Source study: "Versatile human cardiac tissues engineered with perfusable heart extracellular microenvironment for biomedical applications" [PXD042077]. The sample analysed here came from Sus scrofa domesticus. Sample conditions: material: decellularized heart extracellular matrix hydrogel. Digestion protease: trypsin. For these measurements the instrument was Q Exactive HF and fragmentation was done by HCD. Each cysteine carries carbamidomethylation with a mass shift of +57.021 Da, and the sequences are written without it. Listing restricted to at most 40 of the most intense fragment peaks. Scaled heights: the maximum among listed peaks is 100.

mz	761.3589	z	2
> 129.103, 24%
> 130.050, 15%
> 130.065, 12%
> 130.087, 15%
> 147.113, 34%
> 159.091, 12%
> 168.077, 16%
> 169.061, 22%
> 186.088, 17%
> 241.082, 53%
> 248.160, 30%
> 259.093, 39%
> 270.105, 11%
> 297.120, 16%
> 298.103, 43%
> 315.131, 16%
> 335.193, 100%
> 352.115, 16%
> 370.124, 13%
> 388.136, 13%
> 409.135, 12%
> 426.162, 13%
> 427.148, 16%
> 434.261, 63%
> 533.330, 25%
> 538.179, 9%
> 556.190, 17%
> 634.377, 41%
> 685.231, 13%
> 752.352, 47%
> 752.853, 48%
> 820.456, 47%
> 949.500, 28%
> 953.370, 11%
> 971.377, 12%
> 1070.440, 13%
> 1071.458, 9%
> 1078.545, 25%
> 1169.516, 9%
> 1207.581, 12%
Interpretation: QGEEEEWTVVSTK, 99%
PTMs: none; Theoretical neutral mass: 1520.6995 Da; Share of listed intensity explained: 90%; Backbone bonds with an ion: 11 of 12; Stretches of unproven order: Q1-G2
Fragment annotation: y3 (335.19); y4 (434.26); int. EE-H2O (241.08); precursor-H2O 2+ 13C (752.85); y7 (820.46); precursor-H2O 2+ (752.35); b3-NH3 (298.10); y6 (634.38); int. EE (259.09); y1 (147.11); y2 (248.16); y8 (949.50); y5 (533.33); y9 (1078.55); y1-H2O (129.10); b2-NH3 (169.06); b5-NH3 (556.19); b2 (186.09); b4-NH3 (427.15); b3 (315.13); b3-H2O (297.12); b2-H2O (168.08); y1-NH3 (130.09); b6-NH3 (685.23); b9-H2O (1070.44); int. EEE-H2O (370.12); int. EEE (388.14); b4-H2O (426.16); y10 (1207.58); imm(W) (159.09); b8-H2O (971.38); b10-H2O (1169.52)